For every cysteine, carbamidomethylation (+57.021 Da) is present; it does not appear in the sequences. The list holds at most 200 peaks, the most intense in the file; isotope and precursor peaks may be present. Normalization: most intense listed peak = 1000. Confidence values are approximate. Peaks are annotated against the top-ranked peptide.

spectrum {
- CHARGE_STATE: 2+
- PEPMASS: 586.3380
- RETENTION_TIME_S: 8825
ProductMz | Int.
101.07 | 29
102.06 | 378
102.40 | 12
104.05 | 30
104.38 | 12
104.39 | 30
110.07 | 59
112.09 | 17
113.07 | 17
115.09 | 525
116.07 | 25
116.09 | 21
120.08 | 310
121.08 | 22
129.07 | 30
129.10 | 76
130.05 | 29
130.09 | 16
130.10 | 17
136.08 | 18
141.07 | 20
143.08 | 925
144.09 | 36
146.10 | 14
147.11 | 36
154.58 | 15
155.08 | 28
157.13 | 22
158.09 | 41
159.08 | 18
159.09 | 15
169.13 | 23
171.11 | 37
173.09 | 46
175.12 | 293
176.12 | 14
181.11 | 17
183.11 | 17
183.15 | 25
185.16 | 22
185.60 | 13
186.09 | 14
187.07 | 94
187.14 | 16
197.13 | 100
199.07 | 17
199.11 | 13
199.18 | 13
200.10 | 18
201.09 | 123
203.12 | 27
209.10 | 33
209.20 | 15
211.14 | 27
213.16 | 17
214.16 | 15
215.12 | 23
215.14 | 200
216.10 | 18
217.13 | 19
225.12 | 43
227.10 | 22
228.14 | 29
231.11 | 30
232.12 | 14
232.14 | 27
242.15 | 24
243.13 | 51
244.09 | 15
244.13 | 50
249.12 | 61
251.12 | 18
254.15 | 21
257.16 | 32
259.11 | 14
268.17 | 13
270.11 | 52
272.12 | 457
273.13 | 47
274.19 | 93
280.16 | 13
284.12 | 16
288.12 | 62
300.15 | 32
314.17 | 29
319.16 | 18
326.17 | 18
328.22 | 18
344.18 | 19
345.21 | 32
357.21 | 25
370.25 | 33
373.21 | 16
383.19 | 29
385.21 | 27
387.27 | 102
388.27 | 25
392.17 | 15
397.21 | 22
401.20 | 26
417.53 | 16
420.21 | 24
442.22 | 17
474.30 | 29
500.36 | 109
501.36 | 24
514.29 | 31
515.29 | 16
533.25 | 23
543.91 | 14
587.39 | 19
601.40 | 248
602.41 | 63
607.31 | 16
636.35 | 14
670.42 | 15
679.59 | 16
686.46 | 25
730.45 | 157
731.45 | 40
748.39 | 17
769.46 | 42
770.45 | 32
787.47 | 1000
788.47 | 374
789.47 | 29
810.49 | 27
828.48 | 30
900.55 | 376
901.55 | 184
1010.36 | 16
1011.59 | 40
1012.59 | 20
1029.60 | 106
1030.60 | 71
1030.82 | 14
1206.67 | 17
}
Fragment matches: 175.12 (y1 +R); 274.19 (y2 +V); 387.27 (y3 +L); 500.36 (y4 +L); 601.40 (y5 +T); 730.45 (y6 +E); 787.47 (y7 +G); 900.55 (y8 +L); 1029.60 (y9 +E); 143.08 (b2 +AA); 272.12 (b3 +E); 385.21 (b4 +L); 158.09 (y1-NH3); 257.16 (y2-NH3); 370.25 (y3-NH3); 357.21 (y6-NH3 2+); 769.46 (y7-H2O); 1011.59 (y9-H2O); 115.09 (a2); 244.13 (a3); 159.08 (int(GE-CO)); 171.11 (int(LG)); 173.09 (int(AE-CO)); 185.16 (int(LV-CO)); 187.07 (int(GE)); 187.14 (int(TL-CO)); 197.13 (int(TL-H2O)); 201.09 (int(AE)); 213.16 (int(LV)); 215.14 (int(TL)); 225.12 (int(EL-H2O)); 243.13 (int(EL)); 270.11 (int(GET-H2O)); 288.12 (int(GET)); 300.15 (int(ELG)); 314.17 (int(AEL)); 326.17 (int(ETL-H2O)); 328.22 (int(TLL)); 344.18 (int(ETL)); 401.20 (int(LGET)); 102.06 (Imm-E); 112.09 (Imm-R-NH3); 116.09 (a2 isotope); 144.09 (b2 isotope); 176.12 (y1 isotope); 273.13 (b3 isotope); 388.27 (y3 isotope); 501.36 (y4 isotope); 602.41 (y5 isotope); 731.45 (y6 isotope); 788.47 (y7 isotope); 789.47 (y7 2nd isotope); 901.55 (y8 isotope); 1012.59 (y9-H2O isotope); 1030.60 (y9 isotope)
Leading candidate: AAELGETLLVR
Est. probability: 99%
PTMs: none
Formula: C51H90N14O17
Theoretical neutral mass: 1170.6608 Da
Mass error: +0.5 ppm
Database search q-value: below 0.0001
Source protein: Sulfate adenylyltransferase subunit 2 (cysD, A0ABR4RA44)
Protein positions: 81-91
Organism: Bordetella bronchiseptica
Measured neutral mass: 1170.661 Da
Residues the ladder does not order: none

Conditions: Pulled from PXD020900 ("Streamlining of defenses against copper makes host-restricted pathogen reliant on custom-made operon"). The sample was sourced from Bordetella bronchiseptica. Experimental condition: material: cells; medium: Stainer-Scholte medium. The digest was prepared with trypsin. Recorded on Q Exactive.